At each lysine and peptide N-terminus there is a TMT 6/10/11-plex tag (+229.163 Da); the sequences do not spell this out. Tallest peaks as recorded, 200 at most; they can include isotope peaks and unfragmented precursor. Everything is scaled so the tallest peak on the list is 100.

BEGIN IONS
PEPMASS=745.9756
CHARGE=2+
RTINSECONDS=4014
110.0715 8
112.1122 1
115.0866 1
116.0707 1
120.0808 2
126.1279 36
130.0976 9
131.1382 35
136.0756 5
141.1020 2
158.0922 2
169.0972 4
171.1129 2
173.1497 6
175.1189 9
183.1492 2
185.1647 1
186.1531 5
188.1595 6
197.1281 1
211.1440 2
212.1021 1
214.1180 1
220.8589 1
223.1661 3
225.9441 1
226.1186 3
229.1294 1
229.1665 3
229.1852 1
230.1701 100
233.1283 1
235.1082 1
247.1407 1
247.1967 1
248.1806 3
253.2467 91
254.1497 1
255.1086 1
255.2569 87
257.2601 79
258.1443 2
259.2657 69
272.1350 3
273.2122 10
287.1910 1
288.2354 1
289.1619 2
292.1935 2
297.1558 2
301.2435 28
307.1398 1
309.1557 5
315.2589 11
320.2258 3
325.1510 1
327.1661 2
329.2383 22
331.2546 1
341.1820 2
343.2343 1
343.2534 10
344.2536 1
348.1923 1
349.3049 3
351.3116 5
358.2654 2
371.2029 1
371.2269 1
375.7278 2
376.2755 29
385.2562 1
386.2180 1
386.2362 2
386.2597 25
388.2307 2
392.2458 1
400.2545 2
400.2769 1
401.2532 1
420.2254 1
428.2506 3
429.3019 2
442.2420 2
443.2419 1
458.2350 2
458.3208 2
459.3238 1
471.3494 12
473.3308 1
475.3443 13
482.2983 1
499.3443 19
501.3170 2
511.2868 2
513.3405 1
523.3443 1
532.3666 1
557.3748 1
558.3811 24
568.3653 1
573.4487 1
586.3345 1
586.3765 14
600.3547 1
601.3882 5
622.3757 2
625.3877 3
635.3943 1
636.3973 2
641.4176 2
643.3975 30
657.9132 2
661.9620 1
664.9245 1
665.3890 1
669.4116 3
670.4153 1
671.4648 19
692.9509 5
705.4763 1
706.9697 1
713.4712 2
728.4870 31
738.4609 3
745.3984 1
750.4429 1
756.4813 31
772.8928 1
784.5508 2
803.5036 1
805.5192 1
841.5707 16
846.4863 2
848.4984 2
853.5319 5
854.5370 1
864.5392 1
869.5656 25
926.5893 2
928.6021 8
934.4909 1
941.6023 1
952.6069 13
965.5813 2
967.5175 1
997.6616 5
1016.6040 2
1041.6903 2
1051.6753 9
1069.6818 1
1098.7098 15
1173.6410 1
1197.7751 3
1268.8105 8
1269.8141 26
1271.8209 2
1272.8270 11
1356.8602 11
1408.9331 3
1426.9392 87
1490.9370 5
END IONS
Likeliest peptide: VGLSGILM(ox)VK
Confidence: confident
Modifications: oxidation on M8
Formula: C62[13C]8H125N13[15N]2O17S
Precursor mass error: +3.9 ppm
Matched intensity: 44%
Bonds covered: 9 of 9
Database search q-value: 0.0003
From protein: Amine oxidase (KIW84_053182, A0A9D4WPS3)
Position in protein: 481-490
Order not shown by the fragments: none
Assigned peaks: 376.28 -> y1, 475.34 -> y2, 622.38 -> y3, 329.24 -> b1, 386.26 -> b2, 499.34 -> b3, 586.38 -> b4, 643.40 -> b5, 756.48 -> b6, 869.57 -> b7, 1016.60 -> b8, 458.32 -> y2-NH3, 671.46 -> y4-CH4SO, 784.55 -> y5-CH4SO, 928.60 -> y7-CH4SO, 1041.69 -> y8-CH4SO, 1098.71 -> y9-CH4SO, 568.37 -> b4-H2O, 625.39 -> b5-H2O, 952.61 -> b8-CH4SO, 1051.68 -> b9-CH4SO, 301.24 -> a1, 358.27 -> a2, 471.35 -> a3, 558.38 -> a4, 728.49 -> a6, 841.57 -> a7, 1490.94 -> precursor, 258.14 -> GLS internal, 371.23 -> LSGI internal, 230.17 -> cleaved tag, 126.13 -> tag reporter, 131.14 -> tag reporter

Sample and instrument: The sample was prepared from Lathyrus oleraceus subsp. oleraceus. The peptides come from proteins digested with trypsin. MS instrument: Q Exactive.